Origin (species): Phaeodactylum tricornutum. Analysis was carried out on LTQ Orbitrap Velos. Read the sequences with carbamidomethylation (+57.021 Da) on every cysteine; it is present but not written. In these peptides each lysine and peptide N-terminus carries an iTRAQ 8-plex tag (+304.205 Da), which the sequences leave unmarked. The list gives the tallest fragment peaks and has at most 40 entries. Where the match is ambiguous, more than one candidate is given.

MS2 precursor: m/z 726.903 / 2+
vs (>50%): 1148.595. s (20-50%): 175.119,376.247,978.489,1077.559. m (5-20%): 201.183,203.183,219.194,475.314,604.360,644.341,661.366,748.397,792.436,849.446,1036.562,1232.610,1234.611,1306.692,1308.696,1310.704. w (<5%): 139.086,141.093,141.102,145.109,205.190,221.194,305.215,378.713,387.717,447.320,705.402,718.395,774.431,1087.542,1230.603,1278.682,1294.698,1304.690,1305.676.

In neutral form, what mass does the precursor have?
From (m/z − 1.00728) × 2 we get 1451.791 Da.

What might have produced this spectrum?
AVETSPFLER
ID confidence: near certain, 99%

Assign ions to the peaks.
175.119,y1
305.215,whole tag
376.247,b1
447.320,a2
475.314,b2
604.360,b3
644.341,y5-NH3
661.366,y5
705.402,b4
718.395,prec-NH3++
748.397,y6
774.431,b5-H2O
792.436,b5
849.446,y7
978.489,y8
1036.562,b7
1077.559,y9
1278.682,b9

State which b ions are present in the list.
b1, b2, b3, b4, b5, b7 and b9.